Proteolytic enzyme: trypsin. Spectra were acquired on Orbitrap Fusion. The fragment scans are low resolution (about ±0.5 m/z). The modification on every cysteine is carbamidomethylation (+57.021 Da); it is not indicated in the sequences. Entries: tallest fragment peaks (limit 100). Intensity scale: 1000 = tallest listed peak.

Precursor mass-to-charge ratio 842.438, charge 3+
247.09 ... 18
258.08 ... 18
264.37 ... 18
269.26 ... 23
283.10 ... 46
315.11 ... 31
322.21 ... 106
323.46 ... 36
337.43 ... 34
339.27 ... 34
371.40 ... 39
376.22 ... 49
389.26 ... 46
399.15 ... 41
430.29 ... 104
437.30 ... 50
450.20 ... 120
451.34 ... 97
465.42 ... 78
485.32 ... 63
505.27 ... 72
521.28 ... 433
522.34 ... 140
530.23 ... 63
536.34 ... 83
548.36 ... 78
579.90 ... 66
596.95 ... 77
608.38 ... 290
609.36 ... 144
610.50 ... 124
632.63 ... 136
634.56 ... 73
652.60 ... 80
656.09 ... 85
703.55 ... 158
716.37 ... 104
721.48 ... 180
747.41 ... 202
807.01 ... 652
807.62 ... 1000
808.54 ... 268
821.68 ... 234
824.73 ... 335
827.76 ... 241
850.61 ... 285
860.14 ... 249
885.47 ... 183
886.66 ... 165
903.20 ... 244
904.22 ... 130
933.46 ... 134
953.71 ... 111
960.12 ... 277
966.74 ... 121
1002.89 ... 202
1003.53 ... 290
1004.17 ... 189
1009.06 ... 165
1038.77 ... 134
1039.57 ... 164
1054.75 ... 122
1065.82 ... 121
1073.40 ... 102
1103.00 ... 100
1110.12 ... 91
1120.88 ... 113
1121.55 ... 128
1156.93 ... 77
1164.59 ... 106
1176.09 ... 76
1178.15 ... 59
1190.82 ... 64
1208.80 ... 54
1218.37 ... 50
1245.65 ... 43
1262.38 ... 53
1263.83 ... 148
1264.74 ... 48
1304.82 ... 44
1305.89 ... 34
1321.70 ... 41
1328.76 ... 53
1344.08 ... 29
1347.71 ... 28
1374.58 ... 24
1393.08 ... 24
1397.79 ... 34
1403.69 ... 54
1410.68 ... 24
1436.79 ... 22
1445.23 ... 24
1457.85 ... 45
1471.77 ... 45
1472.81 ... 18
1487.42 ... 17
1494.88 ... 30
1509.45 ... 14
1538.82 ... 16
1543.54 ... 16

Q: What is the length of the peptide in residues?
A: Residue count: 24.

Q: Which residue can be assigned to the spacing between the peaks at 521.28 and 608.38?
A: The gap comes to 87.10. The residue that fits is serine (S), residue mass 87.03.

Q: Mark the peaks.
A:
ion	m/z
y2	322.21
b4	437.30
y3	450.20
y4	521.28
y4 iso1	522.34
y5	608.38
y5 iso1	609.36
y6	721.48
b8	807.62
b8 iso1	808.54
y7	850.61
y16 2+	860.14
b18 2+	903.20
b20 2+	1002.89
b21 2+	1038.77
b22 2+	1103.00
y10	1121.55
b23 2+	1176.09
y11-H2O	1190.82
y11	1208.80
y12	1321.70
y13	1436.79

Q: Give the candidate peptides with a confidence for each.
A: GEHISAIVPGQS[+27.9949]ISGTLELSAQFR
ID confidence: 0.85

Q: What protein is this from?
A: SWI/SNF global transcription activator complex subunit SWP82 (SWP82, P43554), residues 296 to 319.

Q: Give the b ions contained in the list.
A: b4, b8, b18, b20, b21, b22 and b23.